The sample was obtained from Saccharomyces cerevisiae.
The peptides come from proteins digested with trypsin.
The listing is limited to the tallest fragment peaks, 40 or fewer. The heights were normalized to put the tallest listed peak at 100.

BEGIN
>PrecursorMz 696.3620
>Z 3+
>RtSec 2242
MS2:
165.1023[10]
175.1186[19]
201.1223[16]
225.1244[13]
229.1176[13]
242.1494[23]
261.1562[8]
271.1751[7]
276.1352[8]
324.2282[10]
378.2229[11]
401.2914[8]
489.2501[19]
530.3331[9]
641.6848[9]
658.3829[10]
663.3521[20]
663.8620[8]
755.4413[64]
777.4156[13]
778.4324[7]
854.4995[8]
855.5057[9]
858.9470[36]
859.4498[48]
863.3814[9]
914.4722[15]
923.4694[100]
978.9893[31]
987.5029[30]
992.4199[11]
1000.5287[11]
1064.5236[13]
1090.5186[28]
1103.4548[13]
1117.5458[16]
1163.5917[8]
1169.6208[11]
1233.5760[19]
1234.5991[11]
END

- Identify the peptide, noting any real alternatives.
  IQEYIDRGEEVPQELIR, almost certain

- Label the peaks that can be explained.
  m/z 175.12: y(1)
m/z 201.12: int ID-CO
m/z 225.12: b(2)-NH3
m/z 229.12: int ID
m/z 242.15: b(2)
m/z 271.18: y(2)-NH3
m/z 378.22: y(6)++
m/z 401.29: y(3)
m/z 530.33: y(4)
m/z 658.38: y(5)
m/z 663.35: y(11)++
m/z 755.44: y(6)
m/z 777.42: y(13)++
m/z 854.50: y(7)
m/z 858.95: y(14)++
m/z 859.45: y(14)++ iso1
m/z 914.47: y(15)-H2O++
m/z 923.47: y(15)++
m/z 978.99: y(16)-NH3++
m/z 987.50: y(16)++
m/z 1169.62: y(10)
m/z 1233.58: b(10)